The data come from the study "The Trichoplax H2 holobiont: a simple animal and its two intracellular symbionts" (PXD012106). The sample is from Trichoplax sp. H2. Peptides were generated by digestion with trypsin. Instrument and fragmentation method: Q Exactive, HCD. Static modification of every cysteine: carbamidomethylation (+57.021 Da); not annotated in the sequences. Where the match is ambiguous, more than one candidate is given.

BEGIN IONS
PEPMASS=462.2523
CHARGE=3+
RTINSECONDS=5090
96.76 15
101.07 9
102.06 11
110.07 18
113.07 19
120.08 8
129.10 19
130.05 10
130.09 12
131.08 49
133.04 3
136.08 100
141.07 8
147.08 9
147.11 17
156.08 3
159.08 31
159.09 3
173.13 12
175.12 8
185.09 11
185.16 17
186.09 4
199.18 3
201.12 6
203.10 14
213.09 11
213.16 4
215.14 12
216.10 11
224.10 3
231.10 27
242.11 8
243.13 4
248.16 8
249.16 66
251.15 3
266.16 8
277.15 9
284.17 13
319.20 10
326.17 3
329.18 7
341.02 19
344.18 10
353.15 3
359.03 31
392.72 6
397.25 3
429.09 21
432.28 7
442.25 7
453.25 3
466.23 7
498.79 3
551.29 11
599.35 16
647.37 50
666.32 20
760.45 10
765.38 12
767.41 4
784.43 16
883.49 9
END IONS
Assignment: GTTELVGQTTLHK
Estimated probability: 99%
Modifications: none
Elemental formula: C59H101N17O21
Calculated monoisotopic mass: 1383.7358 Da
Explained intensity: 31%
Bond coverage: 8 of 12
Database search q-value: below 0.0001
Protein match: Carboxylic ester hydrolase (TRIADDRAFT_61106, B3SA22)
Residues the ladder does not order: G1-T2, T3-E4, G7-Q8
Labelled peaks:
101.07 → immonium Q
102.06 → immonium E
110.07 → immonium H
129.10 → y1-H2O
130.09 → y1-NH3
131.08 → a2
141.07 → b2-H2O
147.11 → y1
159.08 → b2
242.11 → b3-H2O
266.16 → y2-H2O
284.17 → y2
326.17 → int(TEL-H2O)
344.18 → int(TEL)
392.72 → y7 2+
397.25 → y3
442.25 → y8 2+
498.79 → y9 2+
599.35 → y5
767.41 → y7-NH3
784.43 → y7
883.49 → y8
Likely interfering peptide: YLSQLATK [z=2] - y2 248.16, b2 277.15, y3 319.20, y4 432.28, y6 647.37, y7 760.45